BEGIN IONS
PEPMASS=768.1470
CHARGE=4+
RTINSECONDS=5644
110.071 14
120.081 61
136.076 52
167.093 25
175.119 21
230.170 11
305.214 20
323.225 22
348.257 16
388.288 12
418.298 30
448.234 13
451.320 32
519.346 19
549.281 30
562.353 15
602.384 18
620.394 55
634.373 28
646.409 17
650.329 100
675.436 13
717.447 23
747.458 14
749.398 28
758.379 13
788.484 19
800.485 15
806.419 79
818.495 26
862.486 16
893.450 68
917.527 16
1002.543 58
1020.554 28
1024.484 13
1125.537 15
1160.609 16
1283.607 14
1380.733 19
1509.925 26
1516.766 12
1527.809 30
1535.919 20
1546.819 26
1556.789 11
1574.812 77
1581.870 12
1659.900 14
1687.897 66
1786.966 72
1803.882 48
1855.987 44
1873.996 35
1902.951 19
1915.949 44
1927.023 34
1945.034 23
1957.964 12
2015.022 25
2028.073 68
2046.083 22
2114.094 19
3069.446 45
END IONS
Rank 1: [TMTpro]-LTTPTYGDLNH[Carbamidomethyl]LVSATMSGVTTC[Carbamidomethyl]LR - 0.85
Chemical formula: C125[13C]7H218N34[15N]2O43S2; Calculated monoisotopic mass: 3068.5595 Da; Error: -0.2 ppm; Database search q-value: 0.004; Neutral mass: 3068.559 Da; Residues whose order the peaks leave open: Y6-L9, C23-L24
Annotated peaks: [(110.071, "imm. H"), (136.076, "imm. Y"), (175.119, "y1"), (305.214, "intact tag"), (418.298, "b1"), (448.234, "y3"), (519.346, "b2"), (549.281, "y4"), (602.384, "b3-H2O"), (620.394, "b3"), (650.329, "y5"), (717.447, "b4"), (749.398, "y6"), (800.485, "b5-H2O"), (806.419, "y7"), (818.495, "b5"), (893.450, "y8"), (1024.484, "y9"), (1125.537, "y10"), (1283.607, "y12"), (1380.733, "b10"), (1546.819, "a11"), (1556.789, "b11-H2O"), (1574.812, "b11"), (1659.900, "a12"), (1687.897, "b12"), (1786.966, "b13"), (1803.882, "y16"), (1855.987, "b14-H2O"), (1873.996, "b14"), (1927.023, "b15-H2O"), (1945.034, "b15"), (2028.073, "b16-H2O"), (2046.083, "b16")]

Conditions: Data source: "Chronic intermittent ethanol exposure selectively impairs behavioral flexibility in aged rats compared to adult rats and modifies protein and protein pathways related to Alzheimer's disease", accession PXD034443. The sample under study is from Rattus norvegicus. Sample conditions: material: hippocampus; time: aged (70 weeks old at start); tmt mix: ethanol gavage and water gavage rats; fraction: 18. Protease: trypsin. The spectra were recorded on Q Exactive HF.